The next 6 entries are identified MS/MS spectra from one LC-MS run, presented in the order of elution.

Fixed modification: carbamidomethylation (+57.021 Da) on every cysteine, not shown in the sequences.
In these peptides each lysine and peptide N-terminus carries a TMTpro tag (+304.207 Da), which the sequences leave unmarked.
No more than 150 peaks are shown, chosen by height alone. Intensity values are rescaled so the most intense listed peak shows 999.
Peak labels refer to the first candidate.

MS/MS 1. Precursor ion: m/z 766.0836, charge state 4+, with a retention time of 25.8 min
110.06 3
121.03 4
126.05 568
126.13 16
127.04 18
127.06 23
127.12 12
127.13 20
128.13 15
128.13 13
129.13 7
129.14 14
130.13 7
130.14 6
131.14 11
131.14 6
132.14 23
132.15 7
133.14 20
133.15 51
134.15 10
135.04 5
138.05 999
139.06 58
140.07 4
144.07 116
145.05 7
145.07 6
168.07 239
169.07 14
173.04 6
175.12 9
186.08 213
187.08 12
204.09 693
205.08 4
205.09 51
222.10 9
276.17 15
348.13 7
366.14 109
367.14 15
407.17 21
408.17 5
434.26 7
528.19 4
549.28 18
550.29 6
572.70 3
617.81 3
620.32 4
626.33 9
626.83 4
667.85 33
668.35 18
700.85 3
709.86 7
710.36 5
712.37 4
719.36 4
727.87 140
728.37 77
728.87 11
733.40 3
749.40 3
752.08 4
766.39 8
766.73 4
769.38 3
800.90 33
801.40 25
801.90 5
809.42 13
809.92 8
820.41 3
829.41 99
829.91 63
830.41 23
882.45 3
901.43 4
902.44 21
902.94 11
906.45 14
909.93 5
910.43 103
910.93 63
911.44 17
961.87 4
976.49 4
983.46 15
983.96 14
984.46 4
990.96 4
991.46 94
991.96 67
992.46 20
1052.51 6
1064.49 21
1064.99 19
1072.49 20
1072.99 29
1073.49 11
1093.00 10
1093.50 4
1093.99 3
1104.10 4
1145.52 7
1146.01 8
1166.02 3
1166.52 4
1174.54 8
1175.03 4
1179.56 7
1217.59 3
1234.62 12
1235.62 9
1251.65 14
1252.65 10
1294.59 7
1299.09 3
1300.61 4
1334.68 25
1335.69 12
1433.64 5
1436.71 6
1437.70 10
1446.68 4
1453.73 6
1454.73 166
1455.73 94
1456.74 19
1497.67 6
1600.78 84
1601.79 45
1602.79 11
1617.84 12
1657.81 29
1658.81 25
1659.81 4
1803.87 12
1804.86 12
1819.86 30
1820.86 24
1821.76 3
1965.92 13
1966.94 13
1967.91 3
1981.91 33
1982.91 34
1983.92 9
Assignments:
y2	276.17
b2	549.28
oxonium HexNAc fragment	138.05
oxonium HexNAc fragment	144.07
oxonium HexNAc-2H2O	168.07
oxonium HexNAc-H2O	186.08
oxonium HexNAc	204.09
oxonium HexHexNAc	366.14
Y1++	727.87
Y1+Fuc++	800.90
Y2++	829.41
Y2+Fuc++	902.44
Y3++	910.43
Y4++	991.46
Y5++	1072.49
Y0	1251.65
Y1	1454.73
Y1+Fuc	1600.78
Y2	1657.81
Y2+Fuc	1803.87
Y3	1819.86
Y4	1981.91
reporter	126.13
reporter	127.12
reporter	127.13
reporter	128.13
reporter	128.13
reporter	129.13
reporter	129.14
reporter	130.13
reporter	130.14
reporter	131.14
reporter	131.14
reporter	132.14
reporter	132.15
reporter	133.14
reporter	133.15
reporter	134.15
oxonium HexNAc fragment isotope	139.06
oxonium HexNAc fragment isotope	145.07
oxonium HexNAc-2H2O isotope	169.07
oxonium HexNAc-H2O isotope	187.08
oxonium HexNAc isotope	205.09
oxonium HexHexNAc isotope	367.14
b2 isotope	550.29
Y1++ isotope	728.37
Y1++ 2nd isotope	728.87
Y1+Fuc++ isotope	801.40
Y1+Fuc++ 2nd isotope	801.90
Y2++ isotope	829.91
Y2++ 2nd isotope	830.41
Y2+Fuc++ isotope	902.94
Y3++ isotope	910.93
Y3++ 2nd isotope	911.44
Y4++ isotope	991.96
Y4++ 2nd isotope	992.46
Y5++ isotope	1072.99
Y5++ 2nd isotope	1073.49
Y0 isotope	1252.65
Y1 isotope	1455.73
Y1 2nd isotope	1456.74
Y1+Fuc isotope	1601.79
Y1+Fuc 2nd isotope	1602.79
Y2 isotope	1658.81
Y2 2nd isotope	1659.81
Y2+Fuc isotope	1804.86
Y3 isotope	1820.86
Y4 isotope	1982.91
Y4 2nd isotope	1983.92
What it could be: {"EDALN[Glycan:HexNAc5Hex4Fuc1]ETR": "strong, 90%"}
Organism: Homo sapiens; Precursor neutral mass: 3060.305 Da

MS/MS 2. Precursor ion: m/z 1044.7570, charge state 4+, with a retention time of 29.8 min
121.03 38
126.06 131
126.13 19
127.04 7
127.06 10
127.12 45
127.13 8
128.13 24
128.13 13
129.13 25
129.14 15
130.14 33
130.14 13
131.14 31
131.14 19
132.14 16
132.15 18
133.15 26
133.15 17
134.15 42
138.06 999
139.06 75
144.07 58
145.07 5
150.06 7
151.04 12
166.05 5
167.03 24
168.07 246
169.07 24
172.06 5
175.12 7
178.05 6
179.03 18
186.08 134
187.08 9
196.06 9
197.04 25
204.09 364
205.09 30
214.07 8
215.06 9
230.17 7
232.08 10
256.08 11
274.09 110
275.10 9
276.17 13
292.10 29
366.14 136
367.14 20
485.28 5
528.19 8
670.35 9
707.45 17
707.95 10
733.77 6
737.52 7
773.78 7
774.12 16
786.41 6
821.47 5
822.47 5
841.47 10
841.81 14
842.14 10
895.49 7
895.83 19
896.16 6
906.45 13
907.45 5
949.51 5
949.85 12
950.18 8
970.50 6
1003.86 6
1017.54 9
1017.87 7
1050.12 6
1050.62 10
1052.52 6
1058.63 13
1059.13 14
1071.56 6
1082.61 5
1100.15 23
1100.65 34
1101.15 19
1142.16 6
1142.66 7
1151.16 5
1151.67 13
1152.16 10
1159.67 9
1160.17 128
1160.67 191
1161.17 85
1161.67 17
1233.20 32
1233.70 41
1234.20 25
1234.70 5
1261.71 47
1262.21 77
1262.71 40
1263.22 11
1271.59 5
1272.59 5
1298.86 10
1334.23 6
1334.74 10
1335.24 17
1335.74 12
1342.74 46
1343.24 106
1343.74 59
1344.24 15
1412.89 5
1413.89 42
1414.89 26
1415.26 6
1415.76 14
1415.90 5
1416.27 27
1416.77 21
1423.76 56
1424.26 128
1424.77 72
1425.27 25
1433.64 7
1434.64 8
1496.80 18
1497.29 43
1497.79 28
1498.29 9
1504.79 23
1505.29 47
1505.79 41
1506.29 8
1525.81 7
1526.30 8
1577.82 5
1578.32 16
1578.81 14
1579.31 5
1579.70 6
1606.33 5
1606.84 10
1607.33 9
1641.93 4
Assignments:
y2	276.17
b3	1298.86
b4	1413.89
b4++	707.45
oxonium HexNAc fragment	138.06
oxonium HexNAc fragment	144.07
oxonium HexNAc-2H2O	168.07
oxonium HexNAc-H2O	186.08
oxonium HexNAc	204.09
oxonium NeuAc-H2O	274.09
oxonium NeuAc	292.10
oxonium HexHexNAc	366.14
Y0++	1058.63
Y1++	1160.17
Y1+Fuc++	1233.20
Y2++	1261.71
Y3++	1342.74
Y4++	1423.76
Y5++	1504.79
reporter	126.13
reporter	127.12
reporter	127.13
reporter	128.13
reporter	128.13
reporter	129.13
reporter	129.14
reporter	130.14
reporter	130.14
reporter	131.14
reporter	131.14
reporter	132.14
reporter	132.15
reporter	133.15
reporter	133.15
reporter	134.15
oxonium HexNAc fragment isotope	139.06
oxonium HexNAc fragment isotope	145.07
oxonium HexNAc-2H2O isotope	169.07
oxonium HexNAc-H2O isotope	187.08
oxonium HexNAc isotope	205.09
oxonium NeuAc-H2O isotope	275.10
oxonium HexHexNAc isotope	367.14
b4++ isotope	707.95
Y0++ isotope	1059.13
Y1++ isotope	1160.67
Y1++ 2nd isotope	1161.17
Y1++ 3rd isotope	1161.67
Y1+Fuc++ isotope	1233.70
Y1+Fuc++ 2nd isotope	1234.20
Y1+Fuc++ 3rd isotope	1234.70
Y2++ isotope	1262.21
Y2++ 2nd isotope	1262.71
Y2++ 3rd isotope	1263.22
Y3++ isotope	1343.24
Y3++ 2nd isotope	1343.74
Y3++ 3rd isotope	1344.24
b4 isotope	1414.89
b4 2nd isotope	1415.90
Y4++ isotope	1424.26
Y4++ 2nd isotope	1424.77
Y4++ 3rd isotope	1425.27
Y5++ isotope	1505.29
Y5++ 2nd isotope	1505.79
Y5++ 3rd isotope	1506.29
What it could be: {"KKEDALN[Glycan:HexNAc4Hex5Fuc1NeuAc1]ETR": "strong, 90%"}
Organism: Homo sapiens; Precursor neutral mass: 4174.999 Da

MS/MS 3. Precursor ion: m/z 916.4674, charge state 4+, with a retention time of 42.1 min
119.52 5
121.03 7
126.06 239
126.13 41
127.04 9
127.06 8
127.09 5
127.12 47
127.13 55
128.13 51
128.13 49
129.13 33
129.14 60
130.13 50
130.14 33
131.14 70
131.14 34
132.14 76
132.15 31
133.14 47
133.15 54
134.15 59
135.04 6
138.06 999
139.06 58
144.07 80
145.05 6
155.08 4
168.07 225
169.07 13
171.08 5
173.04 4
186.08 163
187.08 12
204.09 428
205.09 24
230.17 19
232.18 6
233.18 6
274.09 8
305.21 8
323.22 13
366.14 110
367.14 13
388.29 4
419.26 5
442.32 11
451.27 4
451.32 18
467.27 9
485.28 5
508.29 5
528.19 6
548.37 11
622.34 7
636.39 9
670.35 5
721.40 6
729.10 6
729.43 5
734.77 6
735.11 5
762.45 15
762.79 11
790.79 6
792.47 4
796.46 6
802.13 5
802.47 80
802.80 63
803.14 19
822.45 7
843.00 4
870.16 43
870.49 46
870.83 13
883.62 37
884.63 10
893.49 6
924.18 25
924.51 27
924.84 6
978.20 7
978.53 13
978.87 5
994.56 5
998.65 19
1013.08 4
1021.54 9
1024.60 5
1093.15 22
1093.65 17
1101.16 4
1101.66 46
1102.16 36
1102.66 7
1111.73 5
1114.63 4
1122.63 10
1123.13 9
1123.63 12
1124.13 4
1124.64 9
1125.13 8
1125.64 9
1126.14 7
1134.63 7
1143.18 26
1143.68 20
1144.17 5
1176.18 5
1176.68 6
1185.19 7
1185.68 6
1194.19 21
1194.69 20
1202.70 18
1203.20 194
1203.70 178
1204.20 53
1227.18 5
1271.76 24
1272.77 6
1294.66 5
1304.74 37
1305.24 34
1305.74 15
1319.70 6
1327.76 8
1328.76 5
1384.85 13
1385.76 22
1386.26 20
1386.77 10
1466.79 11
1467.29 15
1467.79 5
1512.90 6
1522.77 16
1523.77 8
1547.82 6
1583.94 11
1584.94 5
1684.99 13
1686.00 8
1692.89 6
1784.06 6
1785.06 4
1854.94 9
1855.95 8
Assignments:
y1	451.32
y2	883.62
y2++	442.32
y3	998.65
y5	1271.76
y6	1384.85
y8	1583.94
y9	1684.99
oxonium HexNAc fragment	138.06
oxonium HexNAc fragment	144.07
oxonium HexNAc-2H2O	168.07
oxonium HexNAc-H2O	186.08
oxonium HexNAc	204.09
oxonium HexHexNAc	366.14
Y1+++	802.47
Y2+++	870.16
Y3+++	924.18
Y0++	1101.66
Y1++	1203.20
Y2++	1304.74
Y3++	1385.76
Y4++	1466.79
cleaved tag	305.21
reporter	126.13
reporter	127.12
reporter	127.13
reporter	128.13
reporter	128.13
reporter	129.13
reporter	129.14
reporter	130.13
reporter	130.14
reporter	131.14
reporter	131.14
reporter	132.14
reporter	132.15
reporter	133.14
reporter	133.15
reporter	134.15
oxonium HexNAc fragment isotope	139.06
oxonium HexNAc-2H2O isotope	169.07
oxonium HexNAc-H2O isotope	187.08
oxonium HexNAc isotope	205.09
oxonium HexHexNAc isotope	367.14
Y1+++ isotope	802.80
Y1+++ 2nd isotope	803.14
Y2+++ isotope	870.49
Y2+++ 2nd isotope	870.83
y2 isotope	884.63
Y3+++ isotope	924.51
Y3+++ 2nd isotope	924.84
Y0++ isotope	1102.16
Y0++ 2nd isotope	1102.66
Y1++ isotope	1203.70
Y1++ 2nd isotope	1204.20
y5 isotope	1272.77
Y2++ isotope	1305.24
Y2++ 2nd isotope	1305.74
Y3++ isotope	1386.26
Y3++ 2nd isotope	1386.77
Y4++ isotope	1467.29
Y4++ 2nd isotope	1467.79
y8 isotope	1584.94
y9 isotope	1686.00
What it could be: {"N[Glycan:HexNAc4Hex4]VTAQICIDKK": "strong, 90%"}
Organism: Homo sapiens; Precursor neutral mass: 3661.840 Da

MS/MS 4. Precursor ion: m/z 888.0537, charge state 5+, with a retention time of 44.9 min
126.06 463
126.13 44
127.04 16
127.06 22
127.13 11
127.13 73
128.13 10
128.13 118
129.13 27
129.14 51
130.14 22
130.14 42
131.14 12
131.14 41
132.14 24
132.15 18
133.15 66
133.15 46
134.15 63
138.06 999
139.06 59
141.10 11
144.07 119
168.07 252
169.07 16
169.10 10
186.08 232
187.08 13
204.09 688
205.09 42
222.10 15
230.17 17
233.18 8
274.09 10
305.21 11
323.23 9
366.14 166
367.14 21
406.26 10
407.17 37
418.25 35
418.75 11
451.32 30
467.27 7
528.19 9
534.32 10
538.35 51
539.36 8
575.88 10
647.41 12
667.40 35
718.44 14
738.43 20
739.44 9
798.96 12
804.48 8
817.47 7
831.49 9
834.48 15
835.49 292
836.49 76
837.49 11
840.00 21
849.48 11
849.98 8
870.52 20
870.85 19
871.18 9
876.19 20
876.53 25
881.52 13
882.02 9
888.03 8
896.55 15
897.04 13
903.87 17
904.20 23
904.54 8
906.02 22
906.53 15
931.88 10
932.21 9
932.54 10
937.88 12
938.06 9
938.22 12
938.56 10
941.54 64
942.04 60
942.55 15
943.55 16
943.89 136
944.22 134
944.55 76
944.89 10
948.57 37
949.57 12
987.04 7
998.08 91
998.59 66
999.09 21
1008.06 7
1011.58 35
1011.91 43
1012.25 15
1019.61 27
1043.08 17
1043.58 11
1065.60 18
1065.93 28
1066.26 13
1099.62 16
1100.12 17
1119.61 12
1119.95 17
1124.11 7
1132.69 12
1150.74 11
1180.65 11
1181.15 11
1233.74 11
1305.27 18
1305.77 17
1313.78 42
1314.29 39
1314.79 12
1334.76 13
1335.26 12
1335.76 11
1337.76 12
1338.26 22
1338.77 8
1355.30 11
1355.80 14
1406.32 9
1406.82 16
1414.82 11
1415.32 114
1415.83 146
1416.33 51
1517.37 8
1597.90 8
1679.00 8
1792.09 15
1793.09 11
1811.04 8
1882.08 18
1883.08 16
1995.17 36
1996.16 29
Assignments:
y1	451.32
y2	538.35
y3	667.40
y4	738.43
y5	835.49
y5++	418.25
y6	948.57
y7	1019.61
y8	1132.69
y9	1233.74
b2	534.32
b3	647.41
b4	718.44
b5	1150.74
b5++	575.88
b10++	840.00
b11	1792.09
b11++	896.55
oxonium HexNAc fragment	138.06
oxonium HexNAc fragment	144.07
oxonium HexNAc-2H2O	168.07
oxonium HexNAc-H2O	186.08
oxonium HexNAc	204.09
oxonium HexHexNAc	366.14
Y0+++	876.19
Y1+++	943.89
Y2+++	1011.58
Y3+++	1065.60
Y4+++	1119.61
Y0++	1313.78
Y1++	1415.32
PA-CO internal	141.10
PA internal	169.10
cleaved tag	305.21
reporter	126.13
reporter	127.13
reporter	127.13
reporter	128.13
reporter	128.13
reporter	129.13
reporter	129.14
reporter	130.14
reporter	130.14
reporter	131.14
reporter	131.14
reporter	132.14
reporter	132.15
reporter	133.15
reporter	133.15
reporter	134.15
oxonium HexNAc fragment isotope	139.06
oxonium HexNAc-2H2O isotope	169.07
oxonium HexNAc-H2O isotope	187.08
oxonium HexNAc isotope	205.09
oxonium HexHexNAc isotope	367.14
y5++ isotope	418.75
y2 isotope	539.36
y4 isotope	739.44
y5 isotope	836.49
y5 2nd isotope	837.49
Y0+++ isotope	876.53
b11++ isotope	897.04
Y1+++ isotope	944.22
Y1+++ 2nd isotope	944.55
Y1+++ 3rd isotope	944.89
y6 isotope	949.57
Y2+++ isotope	1011.91
Y2+++ 2nd isotope	1012.25
Y3+++ isotope	1065.93
Y3+++ 2nd isotope	1066.26
Y4+++ isotope	1119.95
Y0++ isotope	1314.29
Y0++ 2nd isotope	1314.79
Y1++ isotope	1415.83
Y1++ 2nd isotope	1416.33
b11 isotope	1793.09
What it could be: {"TQLAKNETLALPAESK, glycosylated (about 1810 Da of glycan, composition uncertain)": "strong, 90%"}
Precursor neutral mass: 4435.232 Da

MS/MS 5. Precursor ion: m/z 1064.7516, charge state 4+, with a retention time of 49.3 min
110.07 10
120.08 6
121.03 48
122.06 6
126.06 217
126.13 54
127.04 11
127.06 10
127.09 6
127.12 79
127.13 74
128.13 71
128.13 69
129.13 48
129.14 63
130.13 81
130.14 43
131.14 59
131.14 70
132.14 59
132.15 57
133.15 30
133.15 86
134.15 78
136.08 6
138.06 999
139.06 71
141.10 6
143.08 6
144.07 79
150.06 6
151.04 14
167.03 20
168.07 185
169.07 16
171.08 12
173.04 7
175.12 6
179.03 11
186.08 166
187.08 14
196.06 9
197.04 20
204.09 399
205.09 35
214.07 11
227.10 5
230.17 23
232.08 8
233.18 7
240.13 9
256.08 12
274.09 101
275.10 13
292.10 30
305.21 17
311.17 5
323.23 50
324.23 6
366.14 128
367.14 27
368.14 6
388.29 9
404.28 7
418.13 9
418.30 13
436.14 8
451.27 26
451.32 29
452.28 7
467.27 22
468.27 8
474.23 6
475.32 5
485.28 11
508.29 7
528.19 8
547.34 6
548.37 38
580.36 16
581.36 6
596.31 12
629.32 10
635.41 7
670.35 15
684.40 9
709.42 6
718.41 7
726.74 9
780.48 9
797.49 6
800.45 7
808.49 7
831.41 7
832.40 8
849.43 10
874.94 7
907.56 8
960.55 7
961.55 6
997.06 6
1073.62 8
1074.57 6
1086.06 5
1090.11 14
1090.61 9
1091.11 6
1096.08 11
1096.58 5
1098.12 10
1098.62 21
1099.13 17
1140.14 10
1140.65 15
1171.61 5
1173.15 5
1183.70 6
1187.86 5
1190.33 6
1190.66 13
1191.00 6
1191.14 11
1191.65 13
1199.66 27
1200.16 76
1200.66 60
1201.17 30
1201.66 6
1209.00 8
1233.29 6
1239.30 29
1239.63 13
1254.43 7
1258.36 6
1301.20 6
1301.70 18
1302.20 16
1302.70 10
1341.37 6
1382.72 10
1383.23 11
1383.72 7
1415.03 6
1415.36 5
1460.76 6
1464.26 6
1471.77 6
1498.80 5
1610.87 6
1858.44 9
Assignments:
y1	451.32
y2	580.36
b1	418.30
b8	1301.70
oxonium HexNAc fragment	138.06
oxonium HexNAc fragment	144.07
oxonium HexNAc-2H2O	168.07
oxonium HexNAc-H2O	186.08
oxonium HexNAc	204.09
oxonium HexHexNAc	366.14
Y0++	1098.12
Y1++	1199.66
cleaved tag	305.21
reporter	126.13
reporter	127.12
reporter	127.13
reporter	128.13
reporter	128.13
reporter	129.13
reporter	129.14
reporter	130.13
reporter	130.14
reporter	131.14
reporter	131.14
reporter	132.14
reporter	132.15
reporter	133.15
reporter	133.15
reporter	134.15
oxonium HexNAc fragment isotope	139.06
oxonium HexNAc-2H2O isotope	169.07
oxonium HexNAc-H2O isotope	187.08
oxonium HexNAc isotope	205.09
oxonium HexHexNAc isotope	367.14
oxonium HexHexNAc 2nd isotope	368.14
y2 isotope	581.36
Y0++ isotope	1098.62
Y0++ 2nd isotope	1099.13
b8 isotope	1302.70
What it could be: {"LEHLYLNNNSIEK carrying about 2061 Da of N-glycan of unsettled composition": "strong, 90%"}
Precursor neutral mass: 4254.977 Da

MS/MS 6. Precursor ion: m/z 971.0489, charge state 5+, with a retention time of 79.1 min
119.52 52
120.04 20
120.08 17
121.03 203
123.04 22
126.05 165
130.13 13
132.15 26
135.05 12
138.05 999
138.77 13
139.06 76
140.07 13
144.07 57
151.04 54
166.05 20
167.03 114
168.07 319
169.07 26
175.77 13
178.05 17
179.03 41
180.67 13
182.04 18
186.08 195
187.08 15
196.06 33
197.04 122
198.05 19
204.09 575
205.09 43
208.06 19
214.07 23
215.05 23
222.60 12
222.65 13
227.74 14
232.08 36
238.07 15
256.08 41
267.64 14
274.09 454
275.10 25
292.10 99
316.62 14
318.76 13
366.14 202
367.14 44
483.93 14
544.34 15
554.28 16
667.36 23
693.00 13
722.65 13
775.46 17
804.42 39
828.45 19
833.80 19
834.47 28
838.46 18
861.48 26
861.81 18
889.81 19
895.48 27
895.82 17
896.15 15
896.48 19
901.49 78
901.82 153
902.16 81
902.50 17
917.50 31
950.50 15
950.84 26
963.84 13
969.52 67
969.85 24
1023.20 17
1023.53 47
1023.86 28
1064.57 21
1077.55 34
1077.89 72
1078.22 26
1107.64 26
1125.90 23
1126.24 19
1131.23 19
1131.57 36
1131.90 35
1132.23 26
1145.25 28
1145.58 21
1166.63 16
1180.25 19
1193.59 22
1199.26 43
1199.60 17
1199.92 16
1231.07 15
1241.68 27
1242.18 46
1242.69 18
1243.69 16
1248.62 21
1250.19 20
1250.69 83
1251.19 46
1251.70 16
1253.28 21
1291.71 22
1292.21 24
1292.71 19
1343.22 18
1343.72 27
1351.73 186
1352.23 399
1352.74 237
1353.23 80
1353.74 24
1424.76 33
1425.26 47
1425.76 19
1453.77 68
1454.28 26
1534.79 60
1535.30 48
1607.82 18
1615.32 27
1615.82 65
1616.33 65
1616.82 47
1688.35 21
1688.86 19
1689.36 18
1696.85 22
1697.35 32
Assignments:
y4	554.28
y5	667.36
y6	804.42
y7	917.50
y8	1064.57
b5	838.46
b6	895.48
b8	1107.64
b3-H2O	544.34
oxonium HexNAc fragment	138.05
oxonium HexNAc fragment	144.07
oxonium HexNAc-2H2O	168.07
oxonium HexNAc-H2O	186.08
oxonium HexNAc	204.09
oxonium NeuAc-H2O	274.09
oxonium NeuAc	292.10
oxonium HexHexNAc	366.14
Y0+++	833.80
Y1+++	901.49
Y3+++	1023.20
Y5+++	1131.23
Y0++	1250.19
Y1++	1351.73
Y1+Fuc++	1424.76
Y4++	1615.32
imm F	120.08
reporter	130.13
reporter	132.15
oxonium HexNAc fragment isotope	139.06
oxonium HexNAc-2H2O isotope	169.07
oxonium HexNAc-H2O isotope	187.08
oxonium HexNAc isotope	205.09
oxonium NeuAc-H2O isotope	275.10
oxonium HexHexNAc isotope	367.14
b6 isotope	896.48
Y1+++ isotope	901.82
Y1+++ 2nd isotope	902.16
Y1+++ 3rd isotope	902.50
Y3+++ isotope	1023.53
Y3+++ 2nd isotope	1023.86
Y5+++ isotope	1131.57
Y5+++ 2nd isotope	1131.90
Y5+++ 3rd isotope	1132.23
Y0++ isotope	1250.69
Y0++ 2nd isotope	1251.19
Y0++ 3rd isotope	1251.70
Y1++ isotope	1352.23
Y1++ 2nd isotope	1352.74
Y1++ 3rd isotope	1353.23
Y1+Fuc++ isotope	1425.26
Y1+Fuc++ 2nd isotope	1425.76
Y4++ isotope	1615.82
Y4++ 2nd isotope	1616.33
What it could be: {"LGSFEGLVN[Glycan:HexNAc4Hex5Fuc1NeuAc2]LTFIHLQHNR isolated at M+1": "strong, 90%"}
Organism: Homo sapiens; Precursor neutral mass: 4850.208 Da (M+1 peak)

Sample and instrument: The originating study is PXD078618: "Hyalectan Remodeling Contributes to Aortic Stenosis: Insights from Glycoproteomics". This sample is of Homo sapiens origin. Glycoproteomic profiling of human aortic valve leaflets to study extracellular matrix and proteoglycan (hyalectan) remodeling in calcific aortic valve disease. Control valves from transplant donors were compared with noncalcified and calcified regions of diseased valves, multiplexed by TMTpro labelling with a pooled reference channel. Guanidine HCl extracts of valve leaflets; reduction, alkylation, trypsin/LysC digestion, C18 cleanup, TMTpro 16plex labelling, HILIC-Z glycopeptide enrichment into 16 fractions; nanoLC C18 on Orbitrap Ascend with HCD-alt-EThcD. Conditions of this sample: material: aortic valve leaflet; extract: guanidine HCl extract, glycopeptide enriched (HILIC-Z); multiplexed groups: control valve, noncalcified and calcified regions of diseased valve, pooled reference. Cleavage enzyme: trypsin. Fragmentation was carried out by HCD, with Orbitrap Ascend as the instrument.